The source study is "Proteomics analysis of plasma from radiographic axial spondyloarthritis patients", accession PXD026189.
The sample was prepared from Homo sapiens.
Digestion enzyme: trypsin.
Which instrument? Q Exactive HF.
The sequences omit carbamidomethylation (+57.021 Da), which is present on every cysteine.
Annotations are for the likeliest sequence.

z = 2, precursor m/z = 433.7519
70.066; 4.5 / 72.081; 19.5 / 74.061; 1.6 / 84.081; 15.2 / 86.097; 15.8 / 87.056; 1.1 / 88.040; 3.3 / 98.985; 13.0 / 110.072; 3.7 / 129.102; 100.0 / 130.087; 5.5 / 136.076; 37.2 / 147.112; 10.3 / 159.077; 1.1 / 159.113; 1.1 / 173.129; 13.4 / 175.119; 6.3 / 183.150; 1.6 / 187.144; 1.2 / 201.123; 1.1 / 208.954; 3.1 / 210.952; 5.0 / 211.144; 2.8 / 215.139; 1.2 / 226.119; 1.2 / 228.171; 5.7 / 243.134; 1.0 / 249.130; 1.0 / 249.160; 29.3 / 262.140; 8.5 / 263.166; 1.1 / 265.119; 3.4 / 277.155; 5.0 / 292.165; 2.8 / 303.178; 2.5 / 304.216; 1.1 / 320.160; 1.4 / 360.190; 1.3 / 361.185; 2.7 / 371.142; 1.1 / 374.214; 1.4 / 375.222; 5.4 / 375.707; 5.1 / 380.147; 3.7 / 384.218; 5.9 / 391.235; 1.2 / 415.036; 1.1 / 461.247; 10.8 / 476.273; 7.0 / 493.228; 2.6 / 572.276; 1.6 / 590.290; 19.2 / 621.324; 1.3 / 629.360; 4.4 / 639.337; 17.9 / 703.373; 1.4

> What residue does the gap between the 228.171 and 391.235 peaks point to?
The gap amounts to 163.064; the matching residue is tyrosine (Y) at residue mass 163.063.

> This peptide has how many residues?
Peptide length = 7 residues.

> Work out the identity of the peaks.
- 147.112: y1 +K
- 262.140: y2 +N(deam)
- 375.222: y3 +L
- 476.273: y4 +T
- 639.337: y5 +Y
- 384.218: y6(2+) +K
- 228.171: b2 +VK
- 391.235: b3 +Y
- 129.102: y1-H2O
- 130.087: y1-NH3
- 621.324: y5-H2O
- 375.707: y6-NH3(2+)
- 211.144: b2-NH3
- 703.373: b6-NH3
- 493.228: internal YTLN(deam)
- 72.081: Imm-V
- 74.061: Imm-T
- 84.081: Imm-K-NH3
- 86.097: Imm-L/I
- 136.076: Imm-Y

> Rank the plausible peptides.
{"VKYTLN(deam)K": "99%"}

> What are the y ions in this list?
y1, y2, y3, y4, y5 and y6.

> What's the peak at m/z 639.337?
The peak at m/z 639.337 comes from y5, that is, the last 5 residues (YTLNK), charge 1+.

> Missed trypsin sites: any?
1 left uncut: after K2.